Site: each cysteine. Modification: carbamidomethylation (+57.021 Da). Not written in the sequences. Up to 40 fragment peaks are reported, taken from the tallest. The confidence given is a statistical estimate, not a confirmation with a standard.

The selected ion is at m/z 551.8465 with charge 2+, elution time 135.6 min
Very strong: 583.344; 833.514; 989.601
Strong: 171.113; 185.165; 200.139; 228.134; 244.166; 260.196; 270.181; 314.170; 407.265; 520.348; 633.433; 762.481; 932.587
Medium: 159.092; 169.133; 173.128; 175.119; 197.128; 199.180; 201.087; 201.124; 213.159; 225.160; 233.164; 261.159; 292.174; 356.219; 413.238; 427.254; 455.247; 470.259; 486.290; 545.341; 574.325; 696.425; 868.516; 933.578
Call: LGVAELIFLK
Certainty: 99%
Could also be: none found
Chemical formula: C54H91N11O13 | Monoisotopic mass: 1101.6798 Da | Precursor error: -1.2 ppm | Matched intensity: 73% | Cleavages seen: 8 of 9 | Protein match: Transcription antitermination protein NusB (nusB, O66530) | Protein positions: 87-96 | Protein's organism: Aquifex aeolicus | Residues the ladder does not order: L9-K10
Peaks accounted for: 260.20 is y2 +LK, 407.27 is y3 +F, 520.35 is y4 +I, 633.43 is y5 +L, 762.48 is y6 +E, 833.51 is y7 +A, 932.59 is y8 +V, 989.60 is y9 +G, 171.11 is b2 +LG, 270.18 is b3 +V, 470.26 is b5 +AE, 583.34 is b6 +L, 696.43 is b7 +I, 201.09 is AE internal, 228.13 is GVA internal, 233.16 is IF-CO internal, 261.16 is IF internal, 314.17 is AEL internal, 356.22 is ELI internal, 413.24 is VAEL internal, 427.25 is AELI internal

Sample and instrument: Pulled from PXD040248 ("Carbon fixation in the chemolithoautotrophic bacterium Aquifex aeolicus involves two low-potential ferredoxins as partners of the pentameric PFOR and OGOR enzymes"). This one is from Aquifex aeolicus. Conditions of this sample: strain: VF5; material: cells; medium: SME mineral medium with thiosulfate under H2/CO2; time: late exponential phase; extract: total protein extract (5% SDS), S-Trap digestion. Proteolysis: trypsin. Precursors were fragmented using HCD; instrument: Q Exactive.